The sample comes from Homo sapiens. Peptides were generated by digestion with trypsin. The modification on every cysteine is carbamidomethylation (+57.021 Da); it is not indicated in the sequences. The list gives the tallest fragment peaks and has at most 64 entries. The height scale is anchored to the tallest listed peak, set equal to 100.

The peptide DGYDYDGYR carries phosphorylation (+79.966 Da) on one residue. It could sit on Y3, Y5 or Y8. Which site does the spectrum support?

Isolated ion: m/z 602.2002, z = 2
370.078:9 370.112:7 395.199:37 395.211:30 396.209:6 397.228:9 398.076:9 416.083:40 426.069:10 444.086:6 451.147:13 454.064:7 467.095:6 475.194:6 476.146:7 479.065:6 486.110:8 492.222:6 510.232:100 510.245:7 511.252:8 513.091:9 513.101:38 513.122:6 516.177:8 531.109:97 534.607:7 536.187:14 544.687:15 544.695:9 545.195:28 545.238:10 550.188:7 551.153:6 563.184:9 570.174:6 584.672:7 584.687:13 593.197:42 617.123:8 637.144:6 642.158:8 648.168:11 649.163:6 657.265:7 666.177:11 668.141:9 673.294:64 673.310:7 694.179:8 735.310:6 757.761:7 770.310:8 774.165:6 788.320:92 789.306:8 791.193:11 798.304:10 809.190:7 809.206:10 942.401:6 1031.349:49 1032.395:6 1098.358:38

Y3 bears the modification, and the peptide is DGY(ph)DYDGYR. It is Y3, and not Y5, that fits b4 at 531.109, y5 at 673.294 and y6 at 788.320. Y3, not Y8, is consistent with y4 at 510.232, b4 at 531.109 and y6 at 788.320.

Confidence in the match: 99%
Assignments: 395.199 = y3 | 398.076 = b3-H2O | 416.083 = b3 | 451.147 = int. DYDG | 492.222 = y4-H2O | 510.232 = y4 | 513.101 = b4-H2O | 516.177 = y7++ | 531.109 = b4 | 536.187 = y8-NH3++ | 544.687 = y8++ | 593.197 = parent-H2O++ | 666.177 = a5 | 673.294 = y5 | 694.179 = b5 | 770.310 = y6-H2O | 788.320 = y6 | 791.193 = b6-H2O | 809.206 = b6 | 1031.349 = y7